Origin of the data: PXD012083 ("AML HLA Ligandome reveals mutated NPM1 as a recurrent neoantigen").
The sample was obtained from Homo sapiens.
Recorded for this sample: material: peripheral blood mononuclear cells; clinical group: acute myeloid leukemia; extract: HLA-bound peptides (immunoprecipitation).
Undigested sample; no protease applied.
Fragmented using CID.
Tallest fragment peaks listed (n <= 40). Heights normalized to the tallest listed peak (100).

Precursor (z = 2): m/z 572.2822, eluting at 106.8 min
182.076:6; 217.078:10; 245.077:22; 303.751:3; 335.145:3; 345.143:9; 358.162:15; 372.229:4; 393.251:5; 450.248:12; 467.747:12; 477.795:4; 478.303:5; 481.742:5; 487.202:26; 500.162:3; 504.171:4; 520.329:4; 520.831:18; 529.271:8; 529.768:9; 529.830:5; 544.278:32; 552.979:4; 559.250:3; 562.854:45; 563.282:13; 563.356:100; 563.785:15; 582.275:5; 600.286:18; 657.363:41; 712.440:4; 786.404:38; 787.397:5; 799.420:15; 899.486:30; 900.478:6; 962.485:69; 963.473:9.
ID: DELEIKAYY (99%)
Modified residues: none
Elemental formula: C53H78N10O18
Calculated mass: 1142.5496 Da
Error: +0.3 ppm
Matched intensity: 58%
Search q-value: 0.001
Taxon: Homo sapiens
Neutral mass: 1142.550 Da
Assigned peaks:
m/z 217.078: a2
m/z 245.077: b2
m/z 345.143: y2
m/z 358.162: b3
m/z 450.248: y7²⁺
m/z 481.742: b8²⁺
m/z 487.202: b4
m/z 544.278: y4
m/z 563.282: parent-H2O²⁺
m/z 563.785: parent-H2O²⁺ isotope
m/z 582.275: b5-H2O
m/z 600.286: b5
m/z 657.363: y5
m/z 786.404: y6
m/z 799.420: b7
m/z 899.486: y7
m/z 962.485: b8